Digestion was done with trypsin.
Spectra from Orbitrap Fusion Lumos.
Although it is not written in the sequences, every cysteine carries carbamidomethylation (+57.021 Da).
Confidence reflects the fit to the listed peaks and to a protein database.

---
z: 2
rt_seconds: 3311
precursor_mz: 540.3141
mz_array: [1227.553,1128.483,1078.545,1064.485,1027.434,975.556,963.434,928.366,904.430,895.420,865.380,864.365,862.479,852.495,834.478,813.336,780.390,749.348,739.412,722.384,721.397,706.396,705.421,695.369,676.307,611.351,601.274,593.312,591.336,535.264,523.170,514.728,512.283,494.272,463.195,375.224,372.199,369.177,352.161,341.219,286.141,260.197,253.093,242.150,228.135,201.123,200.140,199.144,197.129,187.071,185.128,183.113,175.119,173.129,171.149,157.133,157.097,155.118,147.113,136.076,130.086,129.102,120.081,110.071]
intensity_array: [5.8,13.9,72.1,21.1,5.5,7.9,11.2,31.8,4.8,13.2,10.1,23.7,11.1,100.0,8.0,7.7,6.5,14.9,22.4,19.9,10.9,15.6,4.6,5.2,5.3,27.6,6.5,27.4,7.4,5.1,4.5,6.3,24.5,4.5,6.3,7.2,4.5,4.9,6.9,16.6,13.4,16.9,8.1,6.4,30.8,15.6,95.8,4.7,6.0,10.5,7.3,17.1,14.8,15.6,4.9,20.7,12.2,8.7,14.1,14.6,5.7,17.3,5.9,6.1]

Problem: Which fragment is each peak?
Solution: 110.071 [immonium H], 129.102 [y1-H2O], 130.086 [y1-NH3], 147.113 [y1], 200.140 [a2], 228.135 [b2], 242.150 [int. LQ], 253.093 [int. HD], 260.197 [y2], 341.219 [b3], 352.161 [int. VHD], 375.224 [y3], 494.272 [y4-H2O], 512.283 [y4], 611.351 [y5], 721.397 [y6-H2O], 722.384 [y6-NH3], 739.412 [y6], 834.478 [y7-H2O], 852.495 [y7]

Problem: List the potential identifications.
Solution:
1. NILQVHDLK | 99%